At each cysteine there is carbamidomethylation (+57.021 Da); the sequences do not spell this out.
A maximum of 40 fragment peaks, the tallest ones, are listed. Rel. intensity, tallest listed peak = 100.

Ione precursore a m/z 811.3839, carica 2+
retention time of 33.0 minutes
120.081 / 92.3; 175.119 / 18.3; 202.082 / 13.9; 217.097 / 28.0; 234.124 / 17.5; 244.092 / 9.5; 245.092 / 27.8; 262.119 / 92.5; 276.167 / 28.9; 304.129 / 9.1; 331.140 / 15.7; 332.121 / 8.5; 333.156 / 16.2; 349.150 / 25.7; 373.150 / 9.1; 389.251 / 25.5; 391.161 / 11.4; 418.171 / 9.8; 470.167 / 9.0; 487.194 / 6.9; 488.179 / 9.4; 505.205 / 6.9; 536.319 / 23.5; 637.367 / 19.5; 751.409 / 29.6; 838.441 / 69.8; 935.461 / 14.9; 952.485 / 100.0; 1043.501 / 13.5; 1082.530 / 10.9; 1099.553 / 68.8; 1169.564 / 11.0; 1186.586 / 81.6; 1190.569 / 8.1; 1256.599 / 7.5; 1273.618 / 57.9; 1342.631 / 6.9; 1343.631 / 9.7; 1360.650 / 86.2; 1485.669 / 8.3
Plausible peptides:
  FNSSSFNSNTFLTR [99%]
Mods: none
Molecular formula: C71H104N20O24
Calculated monoisotopic mass: 1620.7532 Da
Precursor mass error: +0.0 ppm
Protein match: Ran GTPase-activating protein 1 (RANGAP1, P46060)
Neutral mass: 1620.753 Da
Order not fixed by the main ion series: F1-N2
Fragment assignments:
immonium F 120.081
y1 175.119
internal-NS 202.082
a2 234.124
b2-NH3 245.092
b2 262.119
y2 276.167
b3-H2O 331.140
b3-NH3 332.121
b3 349.150
y3 389.251
b4-H2O 418.171
b5-H2O 505.205
y4 536.319
y5 637.367
y6 751.409
y7 838.441
y8-NH3 935.461
y8 952.485
y9-NH3 1082.530
y9 1099.553
y10-NH3 1169.564
y10 1186.586
y11-NH3 1256.599
y11 1273.618
y12-H2O 1342.631
y12-NH3 1343.631
y12 1360.650

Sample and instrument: The sample is from Homo sapiens. Sample details: run type: fraction series; strain: Hep3B; material: cells; health: hepatocellular carcinoma; method: Q Exactive, data-dependent LC-MS/MS; fraction: fraction 14. The spectra were recorded with HCD fragmentation.